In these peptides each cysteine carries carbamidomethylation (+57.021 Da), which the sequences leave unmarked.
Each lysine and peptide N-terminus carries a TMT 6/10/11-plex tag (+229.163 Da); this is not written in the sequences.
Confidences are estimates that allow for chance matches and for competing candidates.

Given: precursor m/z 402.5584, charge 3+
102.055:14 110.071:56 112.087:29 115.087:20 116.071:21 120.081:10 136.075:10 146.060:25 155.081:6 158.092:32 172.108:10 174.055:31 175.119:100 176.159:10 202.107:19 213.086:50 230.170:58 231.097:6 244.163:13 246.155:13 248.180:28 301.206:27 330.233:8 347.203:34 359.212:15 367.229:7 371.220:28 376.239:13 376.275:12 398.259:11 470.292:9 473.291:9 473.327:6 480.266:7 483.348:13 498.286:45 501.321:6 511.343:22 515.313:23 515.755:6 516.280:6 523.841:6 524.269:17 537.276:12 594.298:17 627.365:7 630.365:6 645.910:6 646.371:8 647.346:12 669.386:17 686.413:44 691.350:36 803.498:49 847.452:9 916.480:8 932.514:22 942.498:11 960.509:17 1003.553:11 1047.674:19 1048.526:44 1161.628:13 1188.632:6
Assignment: ERPGW(+3.99)TAR
Confidence in the match: 0.90
Alternative assignments: none found
Chemical formula: C49[13C]4H85N16[15N]O15 | Monoisotopic mass: 1204.6516 Da | Share of listed intensity explained: 40% | Bonds covered: 7 of 7 | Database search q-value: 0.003 | Taxon: Nematostella vectensis | Precursor neutral mass: 1204.653 Da
Fragment assignments:
Imm-E: 102.06
Imm-R-NH3: 112.09
y1-NH3+: 158.09
y1+: 175.12
tag ion: 230.17
y2+: 246.16
y3+: 347.20
b1+: 359.21
b2-NH3+: 498.29
b2+: 515.31
b7++: 516.28
y4+: 537.28
y5+: 594.30
b4+: 669.39
y6+: 691.35
y7+: 847.45
a6+: 932.51
b6-H2O+: 942.50
b6+: 960.51

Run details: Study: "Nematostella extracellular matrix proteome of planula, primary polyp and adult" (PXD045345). Sampled organism(s): Nematostella vectensis. Conditions of this sample: material: decellularized mesoglea (extracellular matrix). For digestion, trypsin was used. The mass spectrometer was Q Exactive.